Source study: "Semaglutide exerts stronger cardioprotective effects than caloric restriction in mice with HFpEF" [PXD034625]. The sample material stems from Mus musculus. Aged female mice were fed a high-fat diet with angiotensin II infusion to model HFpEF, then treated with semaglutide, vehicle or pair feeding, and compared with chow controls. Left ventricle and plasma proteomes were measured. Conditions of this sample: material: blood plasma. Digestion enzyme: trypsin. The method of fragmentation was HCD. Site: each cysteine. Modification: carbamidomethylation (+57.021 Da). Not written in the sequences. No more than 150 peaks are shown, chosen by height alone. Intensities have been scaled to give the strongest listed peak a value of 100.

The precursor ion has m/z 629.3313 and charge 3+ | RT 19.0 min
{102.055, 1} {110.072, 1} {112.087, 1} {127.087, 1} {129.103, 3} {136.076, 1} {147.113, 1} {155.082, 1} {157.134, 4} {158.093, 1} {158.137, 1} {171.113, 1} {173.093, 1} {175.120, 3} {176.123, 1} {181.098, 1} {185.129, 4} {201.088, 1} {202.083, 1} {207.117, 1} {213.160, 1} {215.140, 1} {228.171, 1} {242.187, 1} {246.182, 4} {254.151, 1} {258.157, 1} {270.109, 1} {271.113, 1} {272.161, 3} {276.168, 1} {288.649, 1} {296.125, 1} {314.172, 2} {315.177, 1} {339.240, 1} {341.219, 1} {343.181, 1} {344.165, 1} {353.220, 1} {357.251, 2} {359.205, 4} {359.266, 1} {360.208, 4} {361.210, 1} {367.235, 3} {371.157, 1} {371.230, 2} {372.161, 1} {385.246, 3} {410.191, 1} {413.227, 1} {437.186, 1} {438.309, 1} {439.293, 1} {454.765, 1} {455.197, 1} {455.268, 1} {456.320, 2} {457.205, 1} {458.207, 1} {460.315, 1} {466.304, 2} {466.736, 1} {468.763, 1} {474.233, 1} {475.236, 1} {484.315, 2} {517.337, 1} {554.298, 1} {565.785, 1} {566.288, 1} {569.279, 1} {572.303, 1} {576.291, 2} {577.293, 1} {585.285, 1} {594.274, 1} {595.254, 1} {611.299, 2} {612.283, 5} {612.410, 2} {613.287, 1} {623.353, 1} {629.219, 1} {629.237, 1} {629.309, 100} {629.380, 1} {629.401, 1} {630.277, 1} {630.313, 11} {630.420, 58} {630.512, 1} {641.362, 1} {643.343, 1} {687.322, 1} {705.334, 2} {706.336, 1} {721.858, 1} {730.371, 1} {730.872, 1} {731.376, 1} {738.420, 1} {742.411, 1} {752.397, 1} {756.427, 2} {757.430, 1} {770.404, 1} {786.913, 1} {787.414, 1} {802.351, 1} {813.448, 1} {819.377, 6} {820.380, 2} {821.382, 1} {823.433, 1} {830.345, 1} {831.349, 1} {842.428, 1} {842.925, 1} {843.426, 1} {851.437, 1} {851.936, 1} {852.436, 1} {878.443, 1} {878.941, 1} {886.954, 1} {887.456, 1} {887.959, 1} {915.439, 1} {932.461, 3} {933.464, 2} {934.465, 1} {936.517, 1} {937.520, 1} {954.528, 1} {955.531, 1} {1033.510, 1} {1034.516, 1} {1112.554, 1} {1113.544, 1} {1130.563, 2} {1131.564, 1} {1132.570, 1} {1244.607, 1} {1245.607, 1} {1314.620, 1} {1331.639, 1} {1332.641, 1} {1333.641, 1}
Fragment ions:
ion	m/z
immonium E	102.055
immonium H	110.072
immonium R-NH3	112.087
immonium Y	136.076
a2	157.134
y1-NH3	158.093
a2 iso1	158.137
AE-CO internal	173.093
y1	175.120
y1 iso1	176.123
b2	185.129
AE internal	201.088
SN internal	202.083
y3++	207.117
TL internal	215.140
LK internal	242.187
y2-H2O	258.157
y2	276.168
y4++	288.649
b3	314.172
b3 iso1	315.177
y5-H2O++	344.165
ELK-H2O internal	353.220
ELK internal	371.230
y6++	410.191
y3	413.227
y7++	466.736
b9-H2O++	468.763
y9++	565.785
y9++ iso1	566.288
y4	576.291
y4 iso1	577.293
y5-H2O	687.322
y5	705.334
y5 iso1	706.336
y12-NH3++	721.858
y12++	730.371
y12++ iso1	730.872
y12++ iso2	731.376
b7-H2O	738.420
b7	756.427
b7 iso1	757.430
y13++	786.913
y13++ iso1	787.414
y6-NH3	802.351
y6	819.377
y6 iso1	820.380
y6 iso2	821.382
y14-H2O++	842.428
y14-NH3++	842.925
y14-NH3++ iso1	843.426
y14++	851.437
y14++ iso1	851.936
y14++ iso2	852.436
y15-NH3++	878.443
y15-NH3++ iso1	878.941
y15++	886.954
y15++ iso1	887.456
y15++ iso2	887.959
y7-NH3	915.439
y7	932.461
y7 iso1	933.464
y7 iso2	934.465
b9-H2O	936.517
b9-H2O iso1	937.520
b9	954.528
b9 iso1	955.531
y8	1033.510
y8 iso1	1034.516
y9-H2O	1112.554
y9-NH3	1113.544
y9	1130.563
y9 iso1	1131.564
y9 iso2	1132.570
y10	1244.607
y10 iso1	1245.607
y11-NH3	1314.620
y11	1331.639
y11 iso1	1332.641
y11 iso2	1333.641
Top hit: LAELKSNPTLNEYHTR, 99%
Formula: C82H132N24O27 | Error: +1.4 ppm | Backbone bonds with an ion: 15 of 15 | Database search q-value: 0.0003 | Protein match: Apolipoprotein A-I (Apoa1, Q00623) | Protein positions: 201-216 | Organism: Mus musculus | Observed mass: 1884.972 Da